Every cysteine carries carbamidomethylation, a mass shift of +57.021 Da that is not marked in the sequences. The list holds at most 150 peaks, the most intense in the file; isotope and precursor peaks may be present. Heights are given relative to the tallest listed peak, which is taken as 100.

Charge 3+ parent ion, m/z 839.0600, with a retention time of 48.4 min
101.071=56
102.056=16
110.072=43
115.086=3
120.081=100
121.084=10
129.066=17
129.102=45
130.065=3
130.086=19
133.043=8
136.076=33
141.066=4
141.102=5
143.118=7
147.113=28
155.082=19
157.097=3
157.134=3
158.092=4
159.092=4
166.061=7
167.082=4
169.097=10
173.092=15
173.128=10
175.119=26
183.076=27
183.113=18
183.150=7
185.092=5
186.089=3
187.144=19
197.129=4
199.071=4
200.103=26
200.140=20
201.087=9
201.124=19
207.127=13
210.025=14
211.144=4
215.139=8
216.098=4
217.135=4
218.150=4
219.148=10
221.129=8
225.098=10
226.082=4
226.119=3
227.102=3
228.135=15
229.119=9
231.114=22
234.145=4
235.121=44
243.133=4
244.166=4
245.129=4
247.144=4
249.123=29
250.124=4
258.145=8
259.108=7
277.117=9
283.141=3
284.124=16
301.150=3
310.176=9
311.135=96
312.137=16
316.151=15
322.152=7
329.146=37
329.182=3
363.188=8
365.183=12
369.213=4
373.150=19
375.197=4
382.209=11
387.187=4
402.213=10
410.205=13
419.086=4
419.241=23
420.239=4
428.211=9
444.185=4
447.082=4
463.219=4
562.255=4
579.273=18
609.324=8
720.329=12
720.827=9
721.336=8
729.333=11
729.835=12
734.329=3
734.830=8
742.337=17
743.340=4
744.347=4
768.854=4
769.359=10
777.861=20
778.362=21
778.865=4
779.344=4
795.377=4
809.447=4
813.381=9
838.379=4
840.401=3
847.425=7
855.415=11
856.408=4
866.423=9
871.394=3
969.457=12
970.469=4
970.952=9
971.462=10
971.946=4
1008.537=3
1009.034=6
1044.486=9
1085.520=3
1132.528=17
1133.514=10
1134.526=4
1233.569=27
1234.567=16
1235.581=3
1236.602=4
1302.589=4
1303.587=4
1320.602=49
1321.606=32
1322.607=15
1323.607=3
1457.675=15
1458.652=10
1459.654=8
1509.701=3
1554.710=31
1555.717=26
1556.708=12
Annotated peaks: 175.119 -> y(1) +R, 419.241 -> y(3) +PF, 579.273 -> y(4) +C, 742.337 -> y(5) +Y, 855.415 -> y(6) +L, 969.457 -> y(7) +N, 1132.528 -> y(8) +Y, 1233.569 -> y(9) +T, 1320.602 -> y(10) +S, 1457.675 -> y(11) +H, 729.333 -> y(11)^2, 1554.710 -> y(12) +P, 777.861 -> y(12)^2, 813.381 -> y(13)^2 +A, 970.952 -> y(16)^2 +SLD, 1044.486 -> y(17)^2 +F, 201.087 -> b(2) +EA, 329.146 -> b(3) +Q, 428.211 -> b(4) +V, 158.092 -> y(1)-17, 402.213 -> y(3)-17, 1302.589 -> y(10)-18, 1303.587 -> y(10)-17, 720.329 -> y(11)-18^2, 768.854 -> y(12)-18^2, 769.359 -> y(12)-17^2, 1085.520 -> y(18)-17^2, 183.076 -> b(2)-18, 311.135 -> b(3)-18, 410.205 -> b(4)-18, 102.056 -> a(1), 173.092 -> a(2), 301.150 -> a(3), 141.102 -> internal AP-28, 169.097 -> internal AP, 173.128 -> internal SL-28, 183.113 -> internal SL-18, 200.103 -> internal AQ, 200.140 -> internal QV-28, 201.124 -> internal SL, 217.135 -> internal PF-28, 219.148 -> internal VF-28, 225.098 -> internal HS, 228.135 -> internal QV, 229.119 -> internal LD, 235.121 -> internal PH, 245.129 -> internal PF, 247.144 -> internal VF, 284.124 -> internal DAP, 316.151 -> internal SLD, 322.152 -> internal PHS, 387.187 -> internal SLDA, 463.219 -> internal FSLD, 101.071 -> Q immonium, 110.072 -> H immonium, 120.081 -> F immonium, 133.043 -> C(cam) immonium, 136.076 -> Y immonium, 121.084 -> F immonium iso1, 312.137 -> b(3)-18 iso1, 720.827 -> y(11)-18^2 iso1, 729.835 -> y(11)^2 iso1, 743.340 -> y(5) iso1, 778.362 -> y(12)^2 iso1, 778.865 -> y(12)^2 iso2, 970.469 -> y(7) iso1, 971.462 -> y(16)^2 iso1, 1234.567 -> y(9) iso1, 1235.581 -> y(9) iso2, 1321.606 -> y(10) iso1, 1322.607 -> y(10) iso2, 1323.607 -> y(10) iso3, 1555.717 -> y(12) iso1, 1556.708 -> y(12) iso2
Hits:
1. EAQVFSLDAPHSTYNLYCPFR (confident, 99%)
Mods: only the fixed ones
Monoisotopic mass: 2514.1638 Da
Share of listed intensity explained: 68%
Protein match: Syntaxin-binding protein 2 (STXBP2, Q15833)
Species: Homo sapiens
Observed mass: 2514.158 Da
Order not shown by the fragments: E1-A2, S6-D8, P19-F20

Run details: Species sampled: Homo sapiens. Recorded for this sample: material: ejaculated spermatozoa. Fragmentation = HCD.